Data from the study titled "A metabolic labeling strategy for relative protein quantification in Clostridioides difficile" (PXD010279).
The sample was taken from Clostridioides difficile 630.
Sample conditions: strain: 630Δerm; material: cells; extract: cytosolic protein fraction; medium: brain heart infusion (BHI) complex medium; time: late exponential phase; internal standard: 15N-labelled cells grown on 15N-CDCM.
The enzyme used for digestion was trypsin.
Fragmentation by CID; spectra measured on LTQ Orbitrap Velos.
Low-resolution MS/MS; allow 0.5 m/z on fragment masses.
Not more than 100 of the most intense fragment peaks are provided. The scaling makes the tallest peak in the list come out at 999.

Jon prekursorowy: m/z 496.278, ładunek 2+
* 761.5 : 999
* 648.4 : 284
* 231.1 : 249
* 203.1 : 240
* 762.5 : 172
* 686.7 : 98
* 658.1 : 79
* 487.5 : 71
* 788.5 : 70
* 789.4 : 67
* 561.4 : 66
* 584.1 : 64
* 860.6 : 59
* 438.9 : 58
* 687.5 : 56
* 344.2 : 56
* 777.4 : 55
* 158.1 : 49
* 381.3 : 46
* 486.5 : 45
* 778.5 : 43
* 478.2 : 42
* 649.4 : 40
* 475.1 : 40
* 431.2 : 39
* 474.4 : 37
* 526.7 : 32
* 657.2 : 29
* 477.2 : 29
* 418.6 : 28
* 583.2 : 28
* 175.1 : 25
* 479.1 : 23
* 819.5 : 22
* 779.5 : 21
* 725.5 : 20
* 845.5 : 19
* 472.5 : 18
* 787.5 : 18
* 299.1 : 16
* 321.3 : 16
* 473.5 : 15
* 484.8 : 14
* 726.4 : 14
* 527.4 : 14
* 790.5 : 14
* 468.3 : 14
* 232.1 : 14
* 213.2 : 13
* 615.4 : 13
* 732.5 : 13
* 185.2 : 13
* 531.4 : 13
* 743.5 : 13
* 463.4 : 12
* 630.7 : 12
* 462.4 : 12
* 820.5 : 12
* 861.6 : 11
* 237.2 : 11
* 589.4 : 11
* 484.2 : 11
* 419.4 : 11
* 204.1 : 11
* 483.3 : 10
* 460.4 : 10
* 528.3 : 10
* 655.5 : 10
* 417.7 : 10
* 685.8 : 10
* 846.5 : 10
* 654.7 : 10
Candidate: MVISSN[+0.9840]VLK - very likely
Intensity explained: 61%; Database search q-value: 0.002; Stretches of unproven order: N6-K9
Explained peaks:
474.4 → y4
561.4 → y5
648.4 → y6
761.5 → y7
381.3 → y7^2+
860.6 → y8
231.1 → b2
344.2 → b3
203.1 → a2
487.5 → p-18^2+
649.4 → y6 isotope
762.5 → y7 isotope
861.6 → y8 isotope